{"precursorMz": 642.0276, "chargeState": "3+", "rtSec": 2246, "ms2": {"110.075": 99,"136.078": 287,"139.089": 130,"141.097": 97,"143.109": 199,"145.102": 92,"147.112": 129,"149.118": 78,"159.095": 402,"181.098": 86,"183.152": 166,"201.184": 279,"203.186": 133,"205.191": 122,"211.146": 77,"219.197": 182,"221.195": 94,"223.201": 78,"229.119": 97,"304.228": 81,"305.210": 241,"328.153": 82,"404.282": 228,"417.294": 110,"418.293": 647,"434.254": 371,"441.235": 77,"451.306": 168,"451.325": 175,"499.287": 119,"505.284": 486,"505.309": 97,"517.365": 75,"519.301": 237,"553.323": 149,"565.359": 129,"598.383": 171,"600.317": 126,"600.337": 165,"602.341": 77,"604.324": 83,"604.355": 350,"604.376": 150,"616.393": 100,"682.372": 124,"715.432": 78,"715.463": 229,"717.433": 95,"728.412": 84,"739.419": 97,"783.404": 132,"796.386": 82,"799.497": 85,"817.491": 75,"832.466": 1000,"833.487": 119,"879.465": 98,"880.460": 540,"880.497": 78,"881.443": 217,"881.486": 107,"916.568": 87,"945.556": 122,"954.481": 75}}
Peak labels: 553.323 [y4]; 682.372 [y5 +E]; 783.404 [y6 +T]; 880.460 [y7 +P]; 604.324 [y10^2 +DIV]; 434.254 [b1 +[iTRAQ8plex]-E]; 505.284 [b2 +A]; 604.355 [b3 +V]; 717.433 [b4 +L]; 832.466 [b5 +D]; 945.556 [b6 +I]; 441.235 [internal-PTEI]; 305.210 [intact tag]
Possible peptides:
1. [iTRAQ8plex]-EAVLDIVPTEIHQR - 99%
Monoisotopic mass: 1923.0732 Da | Share of listed intensity explained: 34% | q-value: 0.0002 | Protein: Fructose-1,6-bisphosphatase 1 (FBP1, A0ABI7WF20) | Species: Felis catus | Residues the ladder does not order: I11-R14

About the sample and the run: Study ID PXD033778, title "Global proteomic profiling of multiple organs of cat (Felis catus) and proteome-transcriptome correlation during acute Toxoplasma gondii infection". Sampled organism(s): Felis catus. Sample conditions: time: 7 days post-infection. The digesting enzyme was trypsin. Instrument: TripleTOF 5600.